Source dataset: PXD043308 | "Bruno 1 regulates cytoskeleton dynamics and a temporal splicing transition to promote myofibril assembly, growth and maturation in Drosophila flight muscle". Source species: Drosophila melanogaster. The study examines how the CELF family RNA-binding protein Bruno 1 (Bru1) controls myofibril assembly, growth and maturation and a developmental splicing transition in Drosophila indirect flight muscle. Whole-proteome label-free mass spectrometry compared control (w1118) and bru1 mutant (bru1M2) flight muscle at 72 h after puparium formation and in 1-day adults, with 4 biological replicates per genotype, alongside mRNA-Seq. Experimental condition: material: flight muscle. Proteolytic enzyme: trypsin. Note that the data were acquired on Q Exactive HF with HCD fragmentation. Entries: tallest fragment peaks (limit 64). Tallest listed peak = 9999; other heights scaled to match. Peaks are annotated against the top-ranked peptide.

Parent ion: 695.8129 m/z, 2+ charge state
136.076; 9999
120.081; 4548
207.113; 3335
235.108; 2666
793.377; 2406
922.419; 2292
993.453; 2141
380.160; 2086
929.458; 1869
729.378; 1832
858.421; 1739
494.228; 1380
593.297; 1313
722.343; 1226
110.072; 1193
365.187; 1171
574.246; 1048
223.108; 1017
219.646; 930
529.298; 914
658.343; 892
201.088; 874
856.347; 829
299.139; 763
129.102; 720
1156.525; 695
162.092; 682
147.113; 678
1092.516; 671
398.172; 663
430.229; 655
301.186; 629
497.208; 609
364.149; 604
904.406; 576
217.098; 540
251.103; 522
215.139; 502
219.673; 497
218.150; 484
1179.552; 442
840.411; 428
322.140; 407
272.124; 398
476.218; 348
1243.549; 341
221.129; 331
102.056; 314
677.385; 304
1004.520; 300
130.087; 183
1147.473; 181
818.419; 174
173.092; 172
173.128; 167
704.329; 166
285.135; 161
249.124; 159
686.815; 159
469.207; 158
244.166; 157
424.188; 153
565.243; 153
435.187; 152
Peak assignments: 147.11 y1+ +K, 218.15 y2+ +A, 365.19 y3+ +M[Oxidation], 494.23 y4+ +E, 593.30 y5+ +V, 722.34 y6+ +E, 793.38 y7+ +A, 922.42 y8+ +E, 993.45 y9+ +A, 1156.53 y10+ +Y, 1243.55 y11+ +S, 235.11 b2+ +FS, 398.17 b3+ +Y, 469.21 b4+ +A, 129.10 y1-H2O+, 130.09 y1-NH3+, 301.19 y3-CH4SO+, 430.23 y4-CH4SO+, 476.22 y4-H2O+, 529.30 y5-CH4SO+, 658.34 y6-CH4SO+, 704.33 y6-H2O+, 729.38 y7-CH4SO+, 858.42 y8-CH4SO+, 904.41 y8-H2O+, 929.46 y9-CH4SO+, 1092.52 y10-CH4SO+, 1179.55 y11-CH4SO+, 217.10 b2-H2O+, 380.16 b3-H2O+, 207.11 a2+, 686.82 p-H2O++, 173.09 AE-CO internal, 201.09 AE internal, 223.11 SY-CO internal, 251.10 SY internal, 272.12 AEA internal, 322.14 SYA internal, 364.15 YAE internal, 435.19 YAEA internal, 102.06 imm E, 120.08 imm F, 136.08 imm Y
Putative peptide: FSYAEAEVEM[Oxidation]AK
How sure: near certain, 99%
Not ruled out: nothing close
Molecular formula: C61H91N13O22S | Calculated monoisotopic mass: 1389.6122 Da | Precursor error: -0.7 ppm | Share of listed intensity explained: 85% | Cleavages seen: 11 of 11 | From protein: NADH:ubiquinone oxidoreductase subunit V3 (NdufV3, Q9VZ01) | Observed mass: 1389.611 Da